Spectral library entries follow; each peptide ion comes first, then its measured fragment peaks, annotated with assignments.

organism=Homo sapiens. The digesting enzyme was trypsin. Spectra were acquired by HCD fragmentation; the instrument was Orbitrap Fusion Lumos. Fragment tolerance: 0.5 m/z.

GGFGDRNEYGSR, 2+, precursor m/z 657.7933
120.04 173 imm F
129.05 177
130.06 52
136.08 101 imm Y
147.13 78
158.03 85
175.12 229 y1
210.06 158
211.04 239
226.18 63
242.14 59
244.18 206 y2-H2O or b3-H2O
245.11 99
250.07 66
262.12 77
302.13 137 y3-NH3 or b4-NH3
315.11 152
319.19 152 y3 or b4
322.21 58
354.12 65
410.65 65
414.28 67
431.16 96
433.20 53
441.28 952 y7++
441.75 216
447.27 56
447.76 54
457.22 63
457.81 69
482.27 610 y4
483.26 68 y4 M+1
493.30 55
497.70 59
499.87 211
500.25 229
500.75 57
502.34 98
516.94 176
517.28 350
517.71 238
518.24 105
518.77 53
523.89 62
527.24 97 y9++ or b10++
528.24 69
558.29 102
563.29 88
568.33 54
572.54 65
573.08 61
588.79 89
591.43 54
592.31 176
592.83 76
594.29 59 y5-NH3
611.35 125 y5
611.78 62
614.38 68
614.92 315
615.41 241
615.87 99
620.45 73
622.32 92
633.76 96
636.86 109
637.24 139
639.37 113
639.84 115
640.37 436
640.85 62
641.32 90
648.80 480 precursor-H2O++
649.30 999
649.80 311
687.33 77 b7-NH3
708.33 56 y6-NH3
710.77 62
725.29 164 y6
752.90 61
767.41 53
779.35 117
779.90 71
805.31 85
816.34 68 b8-NH3
833.39 488 b8
834.31 136 b8 M+1
864.38 61 y7-NH3
979.45 124 y8-NH3 or b9-NH3
987.51 80
988.58 63
996.41 159 y8 or b9
1036.48 324 y9-NH3 or b10-NH3
1037.48 81
1053.47 155 y9 or b10
1054.42 62
1140.50 180 b11
1141.48 131 b11 M+1
1158.46 119
1159.49 76
Certainty: very strong, 99%

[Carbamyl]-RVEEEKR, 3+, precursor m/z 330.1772
112.08 91
115.13 125
129.10 342
130.06 132
143.59 145
157.10 95
158.08 97
164.62 83
175.13 999 y1
176.08 84
178.62 103
183.07 119
185.14 175
195.16 111
199.15 180
199.65 118
200.14 701 b1
201.13 121
204.60 269
207.65 535
208.14 156
213.12 493
213.66 82
216.64 108
218.16 85
222.67 242
223.17 118
230.61 104
233.64 145
234.11 100
239.12 176
239.59 284
240.12 126
240.64 218
241.13 105
248.12 163
253.59 88
254.10 118
255.17 86
256.18 112
262.11 84
271.19 330 a2
272.15 442
282.21 142
283.15 97
285.18 90
286.21 193
287.16 140
289.21 91
291.81 202
292.18 102
296.19 83
297.51 312
297.84 326
298.16 180
299.18 410 b2
300.19 79
303.20 520 y2
303.50 330
303.87 156
304.26 154
310.03 157
312.10 116
313.14 118
315.85 96
318.55 180
324.08 114
324.46 318 precursor-H2O+++
324.90 134
351.71 76
352.18 157
357.22 75
369.19 471
370.20 85
378.18 148
380.19 131
383.19 113
385.18 97
386.19 79
397.20 82
400.21 190 a3
408.18 99
411.23 262
414.24 187
415.17 79
428.21 458 b3
429.21 80 b3 M+1
432.29 355 y3
466.29 568
467.25 118
498.27 84
512.23 158
514.24 76
516.25 103
529.24 137
540.23 143
543.29 134
544.21 92
557.25 180 b4
561.29 191 y4
Certainty: strong, 90%